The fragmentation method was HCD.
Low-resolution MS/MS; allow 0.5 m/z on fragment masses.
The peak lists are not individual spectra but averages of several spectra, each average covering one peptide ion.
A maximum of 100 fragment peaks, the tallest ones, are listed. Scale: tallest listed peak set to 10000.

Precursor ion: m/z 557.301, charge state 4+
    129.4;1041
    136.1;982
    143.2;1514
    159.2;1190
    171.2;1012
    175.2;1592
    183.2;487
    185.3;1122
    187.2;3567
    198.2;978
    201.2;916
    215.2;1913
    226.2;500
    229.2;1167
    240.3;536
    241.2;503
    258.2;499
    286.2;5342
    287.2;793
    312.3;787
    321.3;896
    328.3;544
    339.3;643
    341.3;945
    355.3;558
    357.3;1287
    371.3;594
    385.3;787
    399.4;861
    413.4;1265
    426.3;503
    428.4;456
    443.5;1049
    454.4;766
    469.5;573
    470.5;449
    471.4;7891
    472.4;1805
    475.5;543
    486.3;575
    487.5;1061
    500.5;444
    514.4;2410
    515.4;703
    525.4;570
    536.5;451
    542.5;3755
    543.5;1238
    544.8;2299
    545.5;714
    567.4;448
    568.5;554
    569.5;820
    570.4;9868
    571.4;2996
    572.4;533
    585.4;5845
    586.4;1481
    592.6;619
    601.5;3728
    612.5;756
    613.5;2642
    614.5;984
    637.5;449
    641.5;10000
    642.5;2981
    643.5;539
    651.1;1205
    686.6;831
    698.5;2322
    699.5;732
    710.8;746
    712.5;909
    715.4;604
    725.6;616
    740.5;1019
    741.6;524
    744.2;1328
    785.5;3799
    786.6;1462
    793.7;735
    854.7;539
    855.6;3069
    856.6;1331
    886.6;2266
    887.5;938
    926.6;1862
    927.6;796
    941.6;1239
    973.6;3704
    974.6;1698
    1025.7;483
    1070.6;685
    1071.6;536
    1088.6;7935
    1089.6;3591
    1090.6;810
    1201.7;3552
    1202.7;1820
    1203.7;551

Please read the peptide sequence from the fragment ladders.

The neutral mass of the precursor (m/z 557.301, 4+) is 2225.175 Da.

y-ion ladder, read starting at the C-terminus, from H2O plus a proton (19.018):
y1 175.2: +156.2 = R
y2 312.3: +137.1 = H
y3 413.4: +101.1 = T
y4 514.4: +101.0 = T
y5 585.4: +71.0 = A
y6 698.5: +113.1 = L/I
y7 785.5: +87.0 = S
y8 886.6: +101.1 = T
y9 973.6: +87.0 = S
y10 1088.6: +115.0 = D
y11 1201.7: +113.1 = L/I
From: last y ion; to: whole peptide (MH+); difference: 1024.5 = residues left unassigned

b ions: N-terminus first, starting mass one proton (1.007):
b ion 357.3: +356.3 = residues left unassigned
b ion 471.4: +114.1 = N
b ion 570.4: +99.0 = V
b ion 641.5: +71.1 = A
b ion 740.5: +99.0 = V
b ion 855.6: +115.1 = D
b ion 926.6: +71.0 = A
b ion 1025.7: +99.1 = V

Putting the steps together: <356.3>NVAVDAVLDSTSLATTHR. This is not a full sequence. L = Leu or Ile.

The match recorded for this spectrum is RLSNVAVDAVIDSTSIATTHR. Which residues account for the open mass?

Gap 356.3 -> RLS (356.217)
The whole peptide comes to 2225.176 Da, against 2225.175 measured.

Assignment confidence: confident
Peaks accounted for:
175.2: y1
312.3: y2
321.3: b6++
339.3: b3-H2O
357.3: b3
413.4: y3
454.4: b4-NH3
471.4: b4
472.4: b4 M+1
487.5: y9++
514.4: y4
515.4: y4 M+1
542.5: a5
544.8: y10++
567.4: y5-H2O
568.5: y5-NH3
570.4: b5
571.4: b5 M+1
585.4: y5
586.4: y5 M+1
601.5: y11++
613.5: a6
641.5: b6
642.5: b6 M+1
651.1: y12++
686.6: y13++
698.5: y6
699.5: y6 M+1
712.5: a7 or b14-H2O++
740.5: b7
741.6: b7 M+1
744.2: y14++
785.5: y7
786.6: y7 M+1
793.7: y15++
855.6: b8
856.6: b8 M+1
886.6: y8
887.5: y8 M+1
926.6: b9
927.6: b9 M+1
973.6: y9
974.6: y9 M+1
1025.7: b10
1070.6: y10-H2O
1088.6: y10
1089.6: y10 M+1
1201.7: y11
1202.7: y11 M+1